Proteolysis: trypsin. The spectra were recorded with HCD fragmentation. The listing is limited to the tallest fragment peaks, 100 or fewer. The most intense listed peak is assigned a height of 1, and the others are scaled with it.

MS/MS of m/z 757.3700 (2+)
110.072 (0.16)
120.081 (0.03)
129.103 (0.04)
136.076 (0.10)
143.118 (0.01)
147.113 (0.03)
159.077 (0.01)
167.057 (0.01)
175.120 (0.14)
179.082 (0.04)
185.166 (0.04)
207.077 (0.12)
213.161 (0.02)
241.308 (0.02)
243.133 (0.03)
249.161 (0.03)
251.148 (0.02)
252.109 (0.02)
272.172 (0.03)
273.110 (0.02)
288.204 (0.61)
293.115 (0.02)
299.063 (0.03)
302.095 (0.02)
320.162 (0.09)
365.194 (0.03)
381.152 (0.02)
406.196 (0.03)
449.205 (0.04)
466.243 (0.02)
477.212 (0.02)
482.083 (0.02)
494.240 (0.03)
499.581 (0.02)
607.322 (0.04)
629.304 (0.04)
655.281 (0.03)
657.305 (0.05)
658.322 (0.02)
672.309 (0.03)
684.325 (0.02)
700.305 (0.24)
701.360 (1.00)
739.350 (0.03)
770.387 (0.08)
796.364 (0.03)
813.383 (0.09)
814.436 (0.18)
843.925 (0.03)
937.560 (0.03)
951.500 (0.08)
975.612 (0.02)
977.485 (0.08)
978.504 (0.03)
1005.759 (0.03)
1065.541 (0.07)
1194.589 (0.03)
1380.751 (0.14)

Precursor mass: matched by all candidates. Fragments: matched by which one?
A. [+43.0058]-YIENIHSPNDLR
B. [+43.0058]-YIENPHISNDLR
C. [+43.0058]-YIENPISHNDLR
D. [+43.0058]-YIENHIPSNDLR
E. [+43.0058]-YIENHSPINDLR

D
Matches (b and y ions) = 10 for A, 8 for B, 8 for C, 12 for D and 10 for E.

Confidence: good, 90%
Fragment annotation: imm(H) (110.072), imm(Y) (136.076), y1 (175.120), a1 (179.082), b1 (207.077), internal-IE (243.133), internal-NH (252.109), y2 (288.204), b2 (320.162), internal-NHI (365.194), internal-ENH (381.152), b3 (449.205), internal-IENH (494.240), a5 (672.309), b5 (700.305), y6 (701.360), b6-NH3 (796.364), b6 (813.383), y7 (814.436), y8 (951.500), y9 (1065.541), y10 (1194.589)